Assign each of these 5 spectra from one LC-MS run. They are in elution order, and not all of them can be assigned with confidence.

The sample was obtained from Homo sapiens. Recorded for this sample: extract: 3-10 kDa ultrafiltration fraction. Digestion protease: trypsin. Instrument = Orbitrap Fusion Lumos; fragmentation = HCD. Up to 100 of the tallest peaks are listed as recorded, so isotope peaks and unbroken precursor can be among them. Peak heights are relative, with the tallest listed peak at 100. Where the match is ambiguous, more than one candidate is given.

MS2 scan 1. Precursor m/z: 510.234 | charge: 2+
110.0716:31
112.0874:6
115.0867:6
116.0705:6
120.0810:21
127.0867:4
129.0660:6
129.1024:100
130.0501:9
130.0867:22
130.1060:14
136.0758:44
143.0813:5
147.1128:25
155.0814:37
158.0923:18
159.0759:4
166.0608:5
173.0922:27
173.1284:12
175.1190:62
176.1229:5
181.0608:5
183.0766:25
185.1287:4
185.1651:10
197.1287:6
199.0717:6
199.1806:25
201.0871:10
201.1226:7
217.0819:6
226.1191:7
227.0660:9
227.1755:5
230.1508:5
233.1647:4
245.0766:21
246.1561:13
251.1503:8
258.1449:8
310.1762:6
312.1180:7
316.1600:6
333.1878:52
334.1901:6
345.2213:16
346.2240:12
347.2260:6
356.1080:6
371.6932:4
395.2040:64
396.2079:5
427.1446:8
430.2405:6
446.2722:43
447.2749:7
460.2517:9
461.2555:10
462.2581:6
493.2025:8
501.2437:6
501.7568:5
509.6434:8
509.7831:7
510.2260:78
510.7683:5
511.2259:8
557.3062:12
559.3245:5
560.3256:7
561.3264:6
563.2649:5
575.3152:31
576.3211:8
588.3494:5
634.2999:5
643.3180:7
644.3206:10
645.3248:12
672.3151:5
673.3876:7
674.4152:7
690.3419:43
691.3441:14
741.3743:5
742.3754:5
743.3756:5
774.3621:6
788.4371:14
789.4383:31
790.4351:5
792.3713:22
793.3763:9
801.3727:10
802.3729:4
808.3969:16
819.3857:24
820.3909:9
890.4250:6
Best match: EAEDELSAR
Assignment confidence: very high, 99%
Alternatives: none
Mods: none | Intensity explained: 32% | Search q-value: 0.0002 | Order not fixed by the main ion series: none
Ions assigned: 112.09 imm(R-NH3), 158.09 y1-NH3, 173.09 a2, 175.12 y1, 176.12 y1 isotope, 183.08 b2-H2O, 201.09 b2, 246.16 y2, 312.12 b3-H2O, 316.16 y3-NH3, 333.19 y3, 334.19 y3 isotope, 427.14 b4-H2O, 446.27 y4, 447.27 y4 isotope, 557.31 y5-H2O, 575.32 y5, 576.32 y5 isotope, 690.34 y6, 691.34 y6 isotope, 801.37 y7-H2O, 802.37 y7-H2O isotope, 819.39 y7, 820.39 y7 isotope, 890.43 y8

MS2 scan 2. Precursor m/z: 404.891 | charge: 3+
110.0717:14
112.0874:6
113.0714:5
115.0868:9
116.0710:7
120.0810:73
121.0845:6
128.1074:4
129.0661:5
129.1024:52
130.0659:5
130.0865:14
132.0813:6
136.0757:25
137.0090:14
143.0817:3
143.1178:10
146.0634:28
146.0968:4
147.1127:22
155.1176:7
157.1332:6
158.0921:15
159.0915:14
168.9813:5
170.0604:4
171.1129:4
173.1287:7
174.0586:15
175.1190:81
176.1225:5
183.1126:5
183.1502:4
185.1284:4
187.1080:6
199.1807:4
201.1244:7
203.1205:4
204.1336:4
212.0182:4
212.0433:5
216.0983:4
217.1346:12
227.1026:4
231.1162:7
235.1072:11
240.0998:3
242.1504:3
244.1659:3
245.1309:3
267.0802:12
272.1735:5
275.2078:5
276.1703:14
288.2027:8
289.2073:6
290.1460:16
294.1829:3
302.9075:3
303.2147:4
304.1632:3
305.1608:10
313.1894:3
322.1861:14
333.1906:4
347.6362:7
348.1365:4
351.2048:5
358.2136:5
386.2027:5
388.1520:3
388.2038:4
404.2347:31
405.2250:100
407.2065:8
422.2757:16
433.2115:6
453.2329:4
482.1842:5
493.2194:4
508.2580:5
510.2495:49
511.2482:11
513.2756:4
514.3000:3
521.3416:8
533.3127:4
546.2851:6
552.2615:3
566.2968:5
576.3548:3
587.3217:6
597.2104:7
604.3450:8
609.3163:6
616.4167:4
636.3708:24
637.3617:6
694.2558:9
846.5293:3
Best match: KYLQAVGMFR
Assignment confidence: very high, 99%
Alternatives: none
Mods: none | Intensity explained: 31% | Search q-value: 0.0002 | Order not fixed by the main ion series: K1-Q4
Ions assigned: 112.09 imm(R-NH3), 120.08 imm(F), 121.08 imm(F) isotope, 136.08 imm(Y), 158.09 y1-NH3, 175.12 y1, 176.12 y1 isotope, 305.16 y5++, 313.19 LQA internal, 322.19 y2, 453.23 y3, 493.22 y4-NH3, 510.25 y4, 511.25 y4 isotope, 533.31 b4, 576.35 a5, 587.32 b5-NH3, 604.35 b5, 609.32 y5

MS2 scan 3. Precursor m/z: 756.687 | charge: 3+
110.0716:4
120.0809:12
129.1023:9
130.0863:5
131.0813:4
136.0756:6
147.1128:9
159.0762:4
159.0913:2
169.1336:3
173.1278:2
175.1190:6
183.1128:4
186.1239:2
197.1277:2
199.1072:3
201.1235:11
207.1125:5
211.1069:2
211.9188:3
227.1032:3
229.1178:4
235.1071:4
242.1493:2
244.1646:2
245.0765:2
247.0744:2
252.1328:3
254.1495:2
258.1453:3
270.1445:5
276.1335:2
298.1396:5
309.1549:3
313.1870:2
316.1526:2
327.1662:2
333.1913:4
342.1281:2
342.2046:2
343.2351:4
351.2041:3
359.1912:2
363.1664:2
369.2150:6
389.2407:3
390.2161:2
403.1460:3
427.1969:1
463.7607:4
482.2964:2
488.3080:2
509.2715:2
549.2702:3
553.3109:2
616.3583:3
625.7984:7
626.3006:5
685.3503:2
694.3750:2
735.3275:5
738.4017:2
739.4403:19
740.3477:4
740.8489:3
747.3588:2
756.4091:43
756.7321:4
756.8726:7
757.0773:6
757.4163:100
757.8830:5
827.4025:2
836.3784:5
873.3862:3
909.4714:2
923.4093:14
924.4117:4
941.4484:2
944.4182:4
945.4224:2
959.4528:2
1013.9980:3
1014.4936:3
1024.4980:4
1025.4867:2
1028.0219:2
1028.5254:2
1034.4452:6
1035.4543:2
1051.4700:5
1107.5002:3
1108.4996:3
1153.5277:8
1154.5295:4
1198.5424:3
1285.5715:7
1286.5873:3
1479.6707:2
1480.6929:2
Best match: SAEDVSTVPTQPDNPFSHPDK
Assignment confidence: high, 90%
Alternatives: none
Mods: none | Intensity explained: 15% | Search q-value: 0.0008 | Order not fixed by the main ion series: S1-A2, E3-D4, V5-V8, P9-Q11, P12-D13, P15-H18, P19-D20
Ions assigned: 110.07 imm(H), 120.08 imm(F), 129.10 y1-H2O, 130.09 y1-NH3, 131.08 a2, 147.11 y1, 159.08 b2, 359.19 y3, 403.15 b4, 740.35 y13++, 740.85 y13++ isotope, 827.40 y7, 941.45 y8, 1153.53 y10, 1154.53 y10 isotope, 1479.67 y13
Apparently also in the isolation window: EVSFQSTGESEWK, charge 2, m/z 757.35; its peaks: 229.12 b2, 316.15 b3, 333.19 y2, 549.27 y4, 735.33 y6, 836.38 b8, 923.41 y8, 1051.47 y9, 1198.54 y10, 1285.57 y11

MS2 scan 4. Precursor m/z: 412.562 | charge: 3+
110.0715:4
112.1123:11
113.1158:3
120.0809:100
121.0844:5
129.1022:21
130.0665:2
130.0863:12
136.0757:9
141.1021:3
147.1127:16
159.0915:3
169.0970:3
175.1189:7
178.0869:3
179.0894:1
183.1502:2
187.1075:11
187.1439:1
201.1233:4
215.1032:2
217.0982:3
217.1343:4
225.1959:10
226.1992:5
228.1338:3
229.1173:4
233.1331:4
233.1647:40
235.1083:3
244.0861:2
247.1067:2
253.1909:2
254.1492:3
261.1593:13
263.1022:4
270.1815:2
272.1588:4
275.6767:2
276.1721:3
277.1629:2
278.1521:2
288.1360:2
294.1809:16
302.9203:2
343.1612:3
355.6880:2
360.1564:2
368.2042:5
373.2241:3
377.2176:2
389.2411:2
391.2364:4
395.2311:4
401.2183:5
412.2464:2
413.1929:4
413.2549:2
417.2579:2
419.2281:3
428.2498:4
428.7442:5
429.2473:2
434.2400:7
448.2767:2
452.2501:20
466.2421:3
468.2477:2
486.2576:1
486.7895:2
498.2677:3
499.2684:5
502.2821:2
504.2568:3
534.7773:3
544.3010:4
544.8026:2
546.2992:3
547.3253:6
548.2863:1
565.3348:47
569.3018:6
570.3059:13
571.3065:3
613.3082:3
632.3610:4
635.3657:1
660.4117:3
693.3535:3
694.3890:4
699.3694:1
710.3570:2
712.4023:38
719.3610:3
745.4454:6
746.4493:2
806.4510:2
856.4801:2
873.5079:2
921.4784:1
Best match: FDVQLKDLEK via the M+1 peak
Assignment confidence: high, 90%
Alternatives: none
Mods: none | Intensity explained: 33% | Order not fixed by the main ion series: K6-D7, L8-E9
Ions assigned: 120.08 imm(F), 121.08 imm(F) isotope, 129.10 y1-H2O, 130.07 y2-NH3++, 130.09 y1-NH3, 147.11 y1, 235.11 a2, 263.10 b2, 343.16 DVQ internal, 373.22 y6++, 389.24 y3, 428.25 y7-H2O++, 428.74 y7-NH3++, 429.25 y7-NH3++ isotope, 486.26 y4-H2O, 486.79 y8++, 544.30 y9++, 544.80 y9++ isotope, 632.36 y5, 745.45 y6, 746.45 y6 isotope, 856.48 y7-NH3, 873.51 y7
Apparently also in the isolation window: IFIGTFK, charge 2, m/z 413.25; its peaks: 261.16 b2, 294.18 y2, 395.23 y3, 452.25 y4, 565.33 y5, 712.40 y6

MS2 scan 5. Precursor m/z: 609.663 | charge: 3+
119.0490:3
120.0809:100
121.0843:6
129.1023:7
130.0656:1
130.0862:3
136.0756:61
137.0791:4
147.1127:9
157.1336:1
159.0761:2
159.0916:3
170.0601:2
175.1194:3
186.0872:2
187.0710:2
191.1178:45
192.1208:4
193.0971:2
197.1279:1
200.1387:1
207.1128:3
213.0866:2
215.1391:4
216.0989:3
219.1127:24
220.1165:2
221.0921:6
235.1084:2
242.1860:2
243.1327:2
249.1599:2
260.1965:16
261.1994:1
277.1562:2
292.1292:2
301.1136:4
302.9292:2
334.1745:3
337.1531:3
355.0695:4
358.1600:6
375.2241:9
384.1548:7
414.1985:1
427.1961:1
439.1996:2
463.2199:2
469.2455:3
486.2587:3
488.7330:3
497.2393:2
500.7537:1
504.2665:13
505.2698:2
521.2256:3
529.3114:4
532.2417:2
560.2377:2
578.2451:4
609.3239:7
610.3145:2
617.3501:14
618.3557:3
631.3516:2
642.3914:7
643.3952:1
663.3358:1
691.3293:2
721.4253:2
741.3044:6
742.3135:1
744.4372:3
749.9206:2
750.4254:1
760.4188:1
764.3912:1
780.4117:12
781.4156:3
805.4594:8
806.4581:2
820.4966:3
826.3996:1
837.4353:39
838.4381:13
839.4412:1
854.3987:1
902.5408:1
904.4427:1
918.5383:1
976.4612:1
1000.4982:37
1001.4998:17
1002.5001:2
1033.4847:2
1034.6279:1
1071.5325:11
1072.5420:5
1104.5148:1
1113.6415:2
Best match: (ac)-ASQSQGIQQLLQAEKR
Assignment confidence: moderate, 65%
Alternatives: AGFIQDTSLILYEEVK via the M+1 peak - very low, 5%
Ions assigned, assuming the first: 175.12 y1, 631.35 y5, 744.44 y6, 749.92 y13++, 750.43 y13++ isotope, 1113.64 y9
Apparently also in the isolation window: FAYGYIEDLK, charge 2, m/z 609.80; its peaks: 147.11 y1, 219.11 b2, 260.20 y2, 375.22 y3, 439.20 b4, 504.27 y4, 617.35 y5, 780.41 y6, 837.44 y7, 1000.50 y8, 1071.53 y9